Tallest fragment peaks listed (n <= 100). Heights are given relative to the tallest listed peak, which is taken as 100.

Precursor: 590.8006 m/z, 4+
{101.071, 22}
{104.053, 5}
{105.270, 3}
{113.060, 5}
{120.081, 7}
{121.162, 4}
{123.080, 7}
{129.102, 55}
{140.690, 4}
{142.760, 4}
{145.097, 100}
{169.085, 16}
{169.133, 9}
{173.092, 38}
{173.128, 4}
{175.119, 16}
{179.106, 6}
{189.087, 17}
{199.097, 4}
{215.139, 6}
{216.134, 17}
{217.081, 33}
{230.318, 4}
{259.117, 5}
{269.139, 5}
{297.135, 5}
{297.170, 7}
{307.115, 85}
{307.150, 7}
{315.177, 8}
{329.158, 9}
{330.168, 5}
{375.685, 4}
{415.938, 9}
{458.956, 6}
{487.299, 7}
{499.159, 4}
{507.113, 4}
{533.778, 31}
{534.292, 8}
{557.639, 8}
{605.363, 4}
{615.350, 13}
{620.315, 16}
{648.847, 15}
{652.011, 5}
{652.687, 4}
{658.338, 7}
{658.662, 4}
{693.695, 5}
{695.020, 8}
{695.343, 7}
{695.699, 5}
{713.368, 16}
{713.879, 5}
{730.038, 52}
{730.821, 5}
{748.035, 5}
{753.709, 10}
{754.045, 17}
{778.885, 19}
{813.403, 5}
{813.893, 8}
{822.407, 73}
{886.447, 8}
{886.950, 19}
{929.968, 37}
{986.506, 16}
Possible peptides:
#1 TASELSKSMESMRGHLQAQLR: 0.99
Theoretical neutral mass: 2359.1736 Da
Explained intensity: 56%
Bond coverage: 12 of 20
Protein match: Outer dense fiber protein 2 (ODF2, Q5BJF6)
Protein positions: 334-354
Protein's organism: Homo sapiens
Annotated peaks:
m/z 101.071: imm(Q)
m/z 104.053: imm(M)
m/z 145.097: a2
m/z 173.092: b2
m/z 175.119: y1
m/z 189.087: int. SE-CO
m/z 216.134: int. SK
m/z 217.081: int. SE
m/z 487.299: y4
m/z 615.350: y5
m/z 620.315: y16(3+)
m/z 648.847: y11(2+)
m/z 713.368: y12(2+)
m/z 730.038: y19(3+)
m/z 753.709: y20(3+)
m/z 754.045: y20(3+) 13C
m/z 778.885: y13(2+)
m/z 813.403: y14-H2O(2+)
m/z 813.893: y14-NH3(2+)
m/z 822.407: y14(2+)
m/z 886.447: y15(2+)
m/z 929.968: y16(2+)
m/z 986.506: y17(2+)

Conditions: The origin of the sample is Homo sapiens. Experimental condition: material: ejaculated spermatozoa. Cleaved with trypsin. Dissociation method: HCD.